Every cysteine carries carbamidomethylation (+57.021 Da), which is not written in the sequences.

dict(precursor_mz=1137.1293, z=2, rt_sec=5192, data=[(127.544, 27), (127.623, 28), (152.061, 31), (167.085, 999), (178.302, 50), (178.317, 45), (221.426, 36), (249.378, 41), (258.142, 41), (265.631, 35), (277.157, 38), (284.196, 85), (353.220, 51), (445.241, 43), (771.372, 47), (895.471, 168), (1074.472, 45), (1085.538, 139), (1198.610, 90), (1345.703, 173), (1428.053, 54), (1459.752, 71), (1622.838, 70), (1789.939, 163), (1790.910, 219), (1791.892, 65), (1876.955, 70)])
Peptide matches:
* LGLISPAYLFLW[Trp->Kynurenin]PEAFLYR	40%
Fragment ions: 895.471 (y7), 1085.538 (y8), 1198.610 (y9), 1345.703 (y10), 1789.939 (y14), 1876.955 (y15), 284.196 (b3), 445.241 (int. PAYL)

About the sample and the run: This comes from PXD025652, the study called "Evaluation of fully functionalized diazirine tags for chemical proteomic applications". Sample organism: Homo sapiens. Proteins were digested with trypsin. Run on Orbitrap Fusion Lumos, fragmented with HCD.